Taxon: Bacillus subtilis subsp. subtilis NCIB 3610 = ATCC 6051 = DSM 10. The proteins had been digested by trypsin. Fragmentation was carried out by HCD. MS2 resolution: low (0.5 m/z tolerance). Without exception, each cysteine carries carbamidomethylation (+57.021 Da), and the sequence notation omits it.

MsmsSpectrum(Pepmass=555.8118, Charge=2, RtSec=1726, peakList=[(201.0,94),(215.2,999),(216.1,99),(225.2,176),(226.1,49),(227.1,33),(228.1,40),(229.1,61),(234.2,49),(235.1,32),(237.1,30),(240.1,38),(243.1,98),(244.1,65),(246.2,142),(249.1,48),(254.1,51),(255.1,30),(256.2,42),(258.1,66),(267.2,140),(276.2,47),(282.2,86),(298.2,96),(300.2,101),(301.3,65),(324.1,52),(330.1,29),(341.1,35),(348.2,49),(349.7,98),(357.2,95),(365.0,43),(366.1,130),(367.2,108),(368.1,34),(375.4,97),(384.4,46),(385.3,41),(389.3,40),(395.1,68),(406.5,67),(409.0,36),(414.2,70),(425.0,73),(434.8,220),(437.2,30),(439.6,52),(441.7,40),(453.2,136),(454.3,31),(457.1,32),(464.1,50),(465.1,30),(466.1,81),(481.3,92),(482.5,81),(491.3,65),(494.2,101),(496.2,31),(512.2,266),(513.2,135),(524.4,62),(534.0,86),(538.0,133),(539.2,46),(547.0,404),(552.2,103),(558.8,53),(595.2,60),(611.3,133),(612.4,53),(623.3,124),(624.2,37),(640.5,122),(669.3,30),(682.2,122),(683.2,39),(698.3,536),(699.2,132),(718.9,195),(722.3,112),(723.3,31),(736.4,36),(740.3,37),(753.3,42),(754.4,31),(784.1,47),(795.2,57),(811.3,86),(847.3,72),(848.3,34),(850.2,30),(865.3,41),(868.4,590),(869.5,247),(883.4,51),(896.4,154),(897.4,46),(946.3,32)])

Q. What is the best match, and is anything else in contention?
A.
#1 EIGLSVHEVK (99%)

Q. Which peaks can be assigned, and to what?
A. 246.2 y2 | 512.2 y4 | 611.3 y5 | 698.3 y6 | 349.7 y6^2+ | 811.3 y7 | 868.4 y8 | 434.8 y8^2+ | 243.1 b2 | 300.2 b3 | 736.4 b7 | 865.3 b8 | 228.1 y2-18 | 229.1 y2-17 | 357.2 y3-18 | 494.2 y4-18 | 225.2 b2-18 | 282.2 b3-18 | 395.1 b4-18 | 847.3 b8-18 | 946.3 b9-18 | 215.2 a2 | 547.0 precursor-18^2+ | 612.4 y5 isotope | 699.2 y6 isotope | 848.3 b8-18 isotope | 869.5 y8 isotope

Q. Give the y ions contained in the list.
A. y2, y4, y5, y6, y7 and y8.

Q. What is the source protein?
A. HTH-type transcriptional regulator SlrR (slrR, P71049), residues 135 to 144.

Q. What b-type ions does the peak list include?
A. b2, b3, b7 and b8.

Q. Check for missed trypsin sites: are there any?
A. None were missed.